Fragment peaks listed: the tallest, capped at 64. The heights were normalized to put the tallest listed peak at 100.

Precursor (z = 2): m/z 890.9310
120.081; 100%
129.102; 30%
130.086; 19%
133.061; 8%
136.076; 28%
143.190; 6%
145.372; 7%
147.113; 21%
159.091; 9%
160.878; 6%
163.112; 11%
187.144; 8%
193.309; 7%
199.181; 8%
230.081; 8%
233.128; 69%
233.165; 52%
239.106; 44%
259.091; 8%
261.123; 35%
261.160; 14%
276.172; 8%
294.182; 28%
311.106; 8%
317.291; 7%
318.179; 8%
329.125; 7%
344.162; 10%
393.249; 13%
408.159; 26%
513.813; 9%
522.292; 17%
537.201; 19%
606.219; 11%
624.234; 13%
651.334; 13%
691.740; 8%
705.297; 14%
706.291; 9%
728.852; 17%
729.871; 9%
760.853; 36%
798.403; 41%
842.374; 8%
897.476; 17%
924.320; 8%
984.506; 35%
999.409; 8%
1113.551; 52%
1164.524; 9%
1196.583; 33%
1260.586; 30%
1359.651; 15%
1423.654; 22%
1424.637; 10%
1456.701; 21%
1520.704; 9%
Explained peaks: y1 = 147.11, y2 = 294.18, y3 = 393.25, y4 = 522.29, y5 = 651.33, y6 = 798.40, y7 = 897.48, y8 = 984.51, y9 = 1113.55, y10 = 1260.59, y11 = 1423.65, y12 = 1520.70, y12^2 = 760.85, b2 = 261.16, y1-H2O = 129.10, y1-NH3 = 130.09, y2-H2O = 276.17, y10-CH4SO = 1196.58, y11-CH4SO = 1359.65, y12-CH4SO = 1456.70, y12-CH4SO^2 = 728.85, a2 = 233.17, PY-CO internal = 233.13, EE internal = 259.09, PY internal = 261.12, YM[+15.9949] internal = 311.11, PYM[+15.9949] internal = 408.16, PYM[+15.9949]E internal = 537.20, PYM[+15.9949]ES internal = 624.23, F immonium = 120.08, Y immonium = 136.08
Match: FLPYM[+15.9949]ESVFEEVFK
Estimated confidence: secure
PTMs: oxidation on M5; Explained intensity: 77%; Peptide ends: one end was not made by the enzyme; Residues whose order the peaks leave open: F1-L2

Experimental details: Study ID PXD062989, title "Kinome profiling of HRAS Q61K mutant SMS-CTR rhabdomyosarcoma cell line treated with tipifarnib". Material from Homo sapiens was analysed. Protease for the digest: trypsin. MS/MS on Q Exactive HF, fragmentation by HCD.